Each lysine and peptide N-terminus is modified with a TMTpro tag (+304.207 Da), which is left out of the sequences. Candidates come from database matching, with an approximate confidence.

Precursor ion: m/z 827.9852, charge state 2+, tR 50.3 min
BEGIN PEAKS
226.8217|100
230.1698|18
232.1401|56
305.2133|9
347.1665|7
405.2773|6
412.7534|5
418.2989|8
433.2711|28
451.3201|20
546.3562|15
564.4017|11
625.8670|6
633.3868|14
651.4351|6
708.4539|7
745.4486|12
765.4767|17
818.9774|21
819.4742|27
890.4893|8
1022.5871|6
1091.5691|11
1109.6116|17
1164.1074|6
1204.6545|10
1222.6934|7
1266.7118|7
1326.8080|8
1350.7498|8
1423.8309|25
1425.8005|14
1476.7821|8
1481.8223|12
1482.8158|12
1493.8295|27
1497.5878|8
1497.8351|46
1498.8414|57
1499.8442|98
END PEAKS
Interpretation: QLSQEGGSLK
Probability correct: 0.99
Theoretical neutral mass: 1653.9547 Da
Error: +0.7 ppm
Matched intensity: 30%
Bonds covered: 8 of 9
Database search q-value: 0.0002
Neutral mass: 1653.956 Da
Residues whose order the peaks leave open: Q4-E5
Fragment ions: 305.2133: whole tag, 405.2773: a1, 433.2711: b1, 451.3201: y1, 546.3562: b2, 564.4017: y2, 633.3868: b3, 651.4351: y3, 708.4539: y4, 765.4767: y5, 818.9774: prec-H2O 2+, 819.4742: prec-NH3 2+, 890.4893: b5, 1022.5871: y7, 1091.5691: b8, 1109.6116: y8, 1204.6545: b9, 1222.6934: y9

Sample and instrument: Digested with trypsin. Note that the instrument was Orbitrap Fusion Lumos.